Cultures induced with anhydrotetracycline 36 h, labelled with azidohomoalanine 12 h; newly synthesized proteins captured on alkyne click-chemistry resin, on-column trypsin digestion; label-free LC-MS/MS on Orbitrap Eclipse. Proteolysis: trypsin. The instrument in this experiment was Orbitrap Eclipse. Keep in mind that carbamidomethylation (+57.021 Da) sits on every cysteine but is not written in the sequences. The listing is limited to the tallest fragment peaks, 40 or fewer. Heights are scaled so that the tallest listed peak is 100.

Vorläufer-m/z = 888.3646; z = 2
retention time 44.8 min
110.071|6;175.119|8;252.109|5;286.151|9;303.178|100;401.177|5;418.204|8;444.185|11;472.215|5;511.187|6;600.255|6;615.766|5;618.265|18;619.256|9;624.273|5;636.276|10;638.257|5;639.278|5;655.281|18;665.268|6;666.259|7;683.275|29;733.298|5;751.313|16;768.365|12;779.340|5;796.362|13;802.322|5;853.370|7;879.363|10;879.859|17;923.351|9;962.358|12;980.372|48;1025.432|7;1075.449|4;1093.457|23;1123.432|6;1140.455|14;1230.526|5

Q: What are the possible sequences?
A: ATSGDNHLGGDDW(diox)DQR [90%]

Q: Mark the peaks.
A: 303.178 y2 | 980.372 y8 | 683.275 b7 | 1093.457 y9 | 618.265 y4-H2O | 655.281 a7 | 879.859 precursor-NH3 2+ | 751.313 y5 | 1140.455 b12 | 796.362 b8 | 962.358 y8-H2O | 768.365 a8 | 879.363 precursor-H2O 2+ | 636.276 y4 | 619.256 y4-NH3 | 286.151 y2-NH3 | 923.351 y7 | 175.119 y1 | 418.204 y3 | 666.259 b7-NH3 | 853.370 b9 | 1025.432 b11 | 665.268 b7-H2O | 1123.432 b12-NH3 | 110.071 Imm-H | 779.340 b8-NH3 | 615.766 y10 2+ | 733.298 y5-H2O | 252.109 NH internal | 1230.526 y10 | 401.177 y3-NH3 | 802.322 y14 2+ | 1075.449 y9-H2O

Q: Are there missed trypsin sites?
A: Zero.